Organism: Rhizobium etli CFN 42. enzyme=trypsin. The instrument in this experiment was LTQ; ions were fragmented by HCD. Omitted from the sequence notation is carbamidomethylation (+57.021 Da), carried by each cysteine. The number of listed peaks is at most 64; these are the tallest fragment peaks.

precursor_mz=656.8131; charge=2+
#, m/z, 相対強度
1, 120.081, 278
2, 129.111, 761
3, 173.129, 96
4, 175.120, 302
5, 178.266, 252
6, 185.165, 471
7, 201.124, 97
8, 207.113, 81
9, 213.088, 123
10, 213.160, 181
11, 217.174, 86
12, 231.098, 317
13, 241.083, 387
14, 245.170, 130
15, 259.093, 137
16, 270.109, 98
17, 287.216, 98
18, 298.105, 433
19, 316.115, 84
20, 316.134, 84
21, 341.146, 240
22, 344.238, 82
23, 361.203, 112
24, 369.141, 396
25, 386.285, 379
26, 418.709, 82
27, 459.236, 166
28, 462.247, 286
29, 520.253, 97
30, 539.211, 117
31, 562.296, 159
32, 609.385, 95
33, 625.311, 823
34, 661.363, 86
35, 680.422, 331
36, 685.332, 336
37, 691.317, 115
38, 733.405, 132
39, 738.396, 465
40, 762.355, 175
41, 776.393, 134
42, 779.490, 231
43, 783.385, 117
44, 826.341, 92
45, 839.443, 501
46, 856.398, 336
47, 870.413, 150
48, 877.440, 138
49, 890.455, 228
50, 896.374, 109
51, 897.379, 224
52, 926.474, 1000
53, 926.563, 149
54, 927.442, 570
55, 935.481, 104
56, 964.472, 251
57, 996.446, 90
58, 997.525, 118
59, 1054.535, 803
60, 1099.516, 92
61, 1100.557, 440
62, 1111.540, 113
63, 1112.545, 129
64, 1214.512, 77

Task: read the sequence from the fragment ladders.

With a charge of 2+, the precursor at m/z 656.8131 amounts to 1311.612 Da as a neutral molecule.

Beginning at water plus a proton (19.018), read the y ions from the C-terminus:
y1 175.120: +156.102 = R
y2 361.203: +186.083 = W
y3 462.247: +101.044 = T
y4 625.311: +163.064 = Y
y5 738.396: +113.085 = L/I
y6 839.443: +101.047 = T
y7 926.474: +87.031 = S
y? 1054.535: +128.061 = perhaps Q, or A + G (order unknown)
MH+ exceeds the last y ion by 258.08, corresponding to perhaps E + E

From the N-terminus, the b series, with one proton (1.007) as its origin:
b2 259.093: +258.086 = perhaps E + E
b3 316.115: +57.022 = G

b 316.115 plus y 926.474 differs from the neutral mass plus two protons by 71.04 = A

Sequence with mass gaps: [gap 258.086]GASTLYTWR. L stands for leucine or isoleucine, which have the same mass.

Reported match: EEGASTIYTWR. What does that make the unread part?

- EE: calculated 258.085, observed 258.086
The peptide's calculated mass is 1311.610 Da.

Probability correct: 0.99
Peak labels:
175.120  y1
361.203  y2
462.247  y3
625.311  y4
738.396  y5
839.443  y6
926.474  y7
1054.535  y9
259.093  b2
316.115  b3
241.083  b2-H2O
298.105  b3-H2O
369.141  b4-H2O
231.098  a2